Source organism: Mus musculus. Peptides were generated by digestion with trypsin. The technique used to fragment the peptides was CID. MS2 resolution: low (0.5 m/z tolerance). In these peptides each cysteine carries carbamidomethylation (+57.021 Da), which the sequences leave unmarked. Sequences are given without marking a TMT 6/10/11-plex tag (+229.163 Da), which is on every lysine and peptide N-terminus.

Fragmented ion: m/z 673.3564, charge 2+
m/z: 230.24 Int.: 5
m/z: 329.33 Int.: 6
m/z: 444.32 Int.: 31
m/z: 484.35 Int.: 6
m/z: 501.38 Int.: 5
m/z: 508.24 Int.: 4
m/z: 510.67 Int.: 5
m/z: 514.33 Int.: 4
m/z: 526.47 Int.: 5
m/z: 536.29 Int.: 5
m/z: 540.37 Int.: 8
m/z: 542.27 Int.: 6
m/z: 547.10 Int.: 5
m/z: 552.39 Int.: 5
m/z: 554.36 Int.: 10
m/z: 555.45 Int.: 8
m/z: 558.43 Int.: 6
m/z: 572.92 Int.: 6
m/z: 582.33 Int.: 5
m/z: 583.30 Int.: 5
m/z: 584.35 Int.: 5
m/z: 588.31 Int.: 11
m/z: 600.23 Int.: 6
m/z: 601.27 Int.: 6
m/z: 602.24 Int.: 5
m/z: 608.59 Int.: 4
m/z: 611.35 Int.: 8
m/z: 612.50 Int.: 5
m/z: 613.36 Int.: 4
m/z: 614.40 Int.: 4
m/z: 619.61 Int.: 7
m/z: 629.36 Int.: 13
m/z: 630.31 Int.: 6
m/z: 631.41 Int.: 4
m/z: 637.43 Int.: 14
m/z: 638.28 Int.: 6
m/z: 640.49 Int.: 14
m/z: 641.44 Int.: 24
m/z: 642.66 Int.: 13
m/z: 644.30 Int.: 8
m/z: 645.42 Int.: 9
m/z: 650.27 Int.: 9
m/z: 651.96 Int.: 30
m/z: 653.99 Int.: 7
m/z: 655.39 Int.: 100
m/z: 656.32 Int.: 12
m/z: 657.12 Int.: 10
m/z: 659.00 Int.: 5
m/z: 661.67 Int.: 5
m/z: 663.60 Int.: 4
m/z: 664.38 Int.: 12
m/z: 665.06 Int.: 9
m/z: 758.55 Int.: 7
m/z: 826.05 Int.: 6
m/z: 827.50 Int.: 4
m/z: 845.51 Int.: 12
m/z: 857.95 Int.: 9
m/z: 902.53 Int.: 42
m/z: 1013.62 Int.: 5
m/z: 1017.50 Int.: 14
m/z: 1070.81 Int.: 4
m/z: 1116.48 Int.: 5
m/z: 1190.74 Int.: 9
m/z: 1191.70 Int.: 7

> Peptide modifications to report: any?
No modifications to list.

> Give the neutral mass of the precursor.
Multiplying (m/z − 1.00728) by 2 gives a neutral mass of 1344.698 Da.

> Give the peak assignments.
m/z 329.33: b1
m/z 444.32: b2
m/z 484.35: y5-NH3
m/z 501.38: y5
m/z 588.31: y6
m/z 664.38: precursor-H2O²⁺
m/z 758.55: b4
m/z 827.50: b5-H2O
m/z 845.51: b5
m/z 902.53: y8
m/z 1013.62: b7
m/z 1017.50: y9

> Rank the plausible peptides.
VDWQSPAGTR (0.99)

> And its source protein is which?
Transmembrane protein 177 (Tmem177, Q8BPE4), residues 129 to 138.